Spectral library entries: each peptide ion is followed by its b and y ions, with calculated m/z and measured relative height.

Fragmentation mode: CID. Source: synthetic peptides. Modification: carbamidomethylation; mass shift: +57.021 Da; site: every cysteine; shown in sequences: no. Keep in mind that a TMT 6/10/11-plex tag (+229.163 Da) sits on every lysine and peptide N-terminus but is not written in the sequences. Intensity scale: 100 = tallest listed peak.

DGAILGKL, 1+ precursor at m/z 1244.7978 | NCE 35
[402.219, 2] = b2
[473.256, 7] = b3
[489.360, 4] = y2
[546.381, 15] = y3
[586.340, 13] = b4
[659.465, 16] = y4
[699.424, 13] = b5
[756.445, 5] = b6
[772.549, 7] = y5
[843.586, 2] = y6
[900.608, 100] = y7
[1113.703, 59] = b7

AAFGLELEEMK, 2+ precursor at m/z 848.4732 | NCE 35
[301.207, 25] = b1
[372.244, 31] = b2
[376.276, 100] = y1
[504.268, 2] = y6++
[507.316, 15] = y2
[519.313, 25] = b3
[560.810, 6] = y7++
[576.334, 24] = b4
[589.320, 4] = y8++
[636.359, 19] = y3
[662.855, 4] = y9++
[689.418, 16] = b5
[698.373, 8] = y10++
[765.401, 21] = y4
[818.461, 42] = b6
[878.485, 16] = y5
[931.545, 17] = b7
[1007.528, 17] = y6
[1060.588, 12] = b8
[1120.612, 11] = y7
[1177.634, 32] = y8
[1189.630, 13] = b9
[1320.671, 60] = b10
[1324.702, 17] = y9
[1395.739, 18] = y10

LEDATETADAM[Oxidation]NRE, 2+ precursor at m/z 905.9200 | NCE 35
[304.162, 1] = y2
[418.204, 2] = y3
[472.297, 9] = b2
[587.324, 72] = b3
[636.277, 48] = y5
[658.361, 10] = b4
[670.275, 1] = y12++
[751.304, 3] = y6
[759.409, 11] = b5
[822.341, 8] = y7
[832.393, 24] = b13++
[888.451, 21] = b6
[923.389, 9] = y8
[989.499, 7] = b7
[1052.431, 4] = y9
[1060.536, 7] = b8
[1153.479, 7] = y10
[1175.563, 100] = b9
[1224.516, 36] = y11
[1246.600, 6] = b10
[1339.543, 7] = y12
[1393.635, 1] = b11
[1507.678, 2] = b12

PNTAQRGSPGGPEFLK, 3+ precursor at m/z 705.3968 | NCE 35
[376.276, 95] = y1
[431.765, 14] = y5++
[441.266, 9] = b2
[449.259, 36] = b6++
[460.276, 14] = y6++
[477.770, 9] = b7++
[488.787, 5] = y7++
[489.360, 64] = y2
[521.286, 41] = b8++
[537.313, 73] = y8++
[542.314, 18] = b3
[569.812, 14] = b9++
[580.829, 9] = y9++
[598.323, 36] = b10++
[609.340, 18] = y10++
[613.351, 27] = b4
[626.833, 55] = b11++
[636.428, 100] = y3
[675.360, 23] = b12++
[687.391, 82] = y11++
[739.881, 91] = b13++
[741.409, 32] = b5
[751.420, 18] = y12++
[765.471, 18] = y4
[786.938, 36] = y13++
[813.415, 55] = b14++
[837.462, 18] = y14++
[862.524, 41] = y5
[869.957, 41] = b15++
[894.484, 23] = y15++
[897.510, 9] = b6
[919.545, 27] = y6
[976.567, 14] = y7
[1041.564, 23] = b8
[1073.619, 36] = y8
[1217.673, 23] = y10
[1252.660, 14] = b11

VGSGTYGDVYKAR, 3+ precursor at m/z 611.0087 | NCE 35
[175.119, 1] = y1
[246.156, 1] = y2
[329.239, 4] = b1
[383.742, 2] = y4++
[386.260, 3] = b2
[433.276, 100] = y5++
[473.292, 4] = b3
[490.790, 1] = y6++
[519.301, 2] = y7++
[530.314, 3] = b4
[600.832, 4] = y8++
[603.414, 4] = y3
[631.361, 6] = b5
[651.356, 2] = y9++
[679.867, 2] = y10++
[723.383, 3] = y11++
[751.894, 24] = y12++
[766.477, 4] = y4
[793.435, 7] = b11++
[794.425, 8] = b6
[828.953, 13] = b12++
[851.446, 2] = b7
[865.546, 3] = y5
[966.473, 33] = b8
[1037.594, 2] = y7
[1065.541, 3] = b9

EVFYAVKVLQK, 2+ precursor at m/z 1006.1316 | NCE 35
[359.213, 33] = b1
[376.276, 39] = y1
[458.281, 41] = b2
[504.334, 38] = y2
[537.376, 9] = y5++
[586.910, 9] = y6++
[605.350, 65] = b3
[617.418, 61] = y3
[622.429, 13] = y7++
[648.392, 18] = b7++
[697.926, 28] = b8++
[703.960, 21] = y8++
[716.487, 63] = y4
[754.468, 32] = b9++
[768.413, 60] = b4
[777.495, 31] = y9++
[818.497, 59] = b10++
[827.029, 95] = y10++
[839.450, 76] = b5
[938.518, 62] = b6
[1073.745, 100] = y5
[1172.813, 52] = y6
[1243.850, 83] = y7
[1295.776, 77] = b7
[1394.845, 60] = b8
[1406.914, 59] = y8
[1507.929, 55] = b9
[1553.982, 47] = y9
[1635.987, 41] = b10
[1653.050, 20] = y10

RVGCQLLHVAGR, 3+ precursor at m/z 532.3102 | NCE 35
[175.119, 15] = y1
[193.639, 2] = b1++
[201.627, 1] = y4++
[232.140, 4] = y2
[243.174, 6] = b2++
[270.156, 16] = y5++
[271.684, 4] = b3++
[303.178, 22] = y3
[326.698, 4] = y6++
[351.700, 7] = b4++
[383.240, 5] = y7++
[386.271, 3] = b1
[402.246, 42] = y4
[415.729, 41] = b5++
[447.269, 9] = y8++
[472.271, 57] = b6++
[485.340, 8] = b2
[539.305, 49] = y5
[542.361, 2] = b3
[555.795, 7] = y10++
[597.342, 100] = b8++
[605.330, 6] = y11++
[646.877, 27] = b9++
[652.389, 32] = y6
[682.395, 13] = b10++
[702.392, 6] = b4
[710.906, 25] = b11++
[765.473, 15] = y7
[830.450, 5] = b5
[893.532, 2] = y8
[943.534, 6] = b6
[1056.619, 11] = b7

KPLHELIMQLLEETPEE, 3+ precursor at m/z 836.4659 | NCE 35
[374.156, 22] = y3
[475.203, 5] = y4
[532.337, 1] = b5++
[587.428, 1] = b1
[588.879, 2] = b6++
[645.421, 5] = b7++
[710.941, 5] = b8++
[733.289, 2] = y6
[774.970, 17] = b9++
[888.055, 19] = b11++
[952.576, 23] = b12++
[1017.097, 38] = b13++
[1067.621, 100] = b14++
[1176.750, 1] = b6

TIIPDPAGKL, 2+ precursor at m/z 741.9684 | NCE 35
[331.218, 7] = b1
[444.302, 22] = b2
[489.360, 2] = y2
[546.381, 4] = y3
[557.386, 46] = b3
[576.863, 1] = y9++
[654.439, 1] = b4
[676.421, 14] = b9++
[714.471, 100] = y5
[769.466, 70] = b5
[829.498, 2] = y6
[926.551, 42] = y7
[937.556, 2] = b7
[1039.635, 7] = y8
[1152.719, 3] = y9

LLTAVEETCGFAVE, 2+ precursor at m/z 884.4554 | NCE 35
[318.166, 4] = y3
[343.254, 12] = b1
[456.338, 15] = b2
[522.256, 8] = y5
[557.386, 12] = b3
[628.423, 31] = b4
[682.286, 23] = y6
[727.492, 100] = b5
[783.334, 31] = y7
[856.534, 77] = b6
[912.377, 19] = y8
[985.577, 50] = b7
[1041.419, 27] = y9
[1086.624, 23] = b8
[1140.488, 15] = y10
[1211.525, 12] = y11
[1246.655, 15] = b9
[1303.677, 12] = b10
[1450.745, 19] = b11
[1521.782, 19] = b12

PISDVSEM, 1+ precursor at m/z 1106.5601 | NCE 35
[440.307, 14] = b2
[527.339, 8] = b3
[642.366, 100] = b4
[741.434, 40] = b5
[828.466, 27] = b6
[957.509, 56] = b7

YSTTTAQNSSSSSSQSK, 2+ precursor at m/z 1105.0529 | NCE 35
[376.276, 26] = y1
[393.234, 33] = b1
[463.308, 35] = y2
[480.266, 24] = b2
[581.313, 43] = b3
[591.366, 19] = y3
[614.304, 2] = y10++
[678.398, 39] = y4
[682.361, 55] = b4
[765.430, 76] = y5
[783.409, 82] = b5
[852.462, 53] = y6
[854.446, 61] = b6
[939.494, 73] = y7
[982.504, 89] = b7
[1026.526, 83] = y8
[1113.558, 43] = y9
[1183.579, 29] = b9
[1227.601, 84] = y10
[1270.611, 23] = b10
[1355.660, 77] = y11
[1357.643, 31] = b11
[1426.697, 100] = y12
[1444.675, 13] = b12
[1527.745, 50] = y13
[1531.707, 15] = b13
[1618.739, 5] = b14
[1628.792, 41] = y14
[1729.840, 30] = y15
[1746.798, 14] = b15
[1816.872, 39] = y16
[1833.830, 11] = b16

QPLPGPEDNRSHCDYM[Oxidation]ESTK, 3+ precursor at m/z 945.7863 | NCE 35
[358.229, 31] = b1
[564.355, 8] = y3
[568.366, 31] = b3
[667.357, 8] = b10++
[779.402, 8] = b12++
[886.898, 85] = y12++
[916.931, 100] = b14++
[1003.497, 31] = y6
[1063.562, 46] = b8
[1134.497, 38] = y17++
[1136.502, 8] = b17++
[1230.542, 15] = b19++
[1239.565, 92] = y19++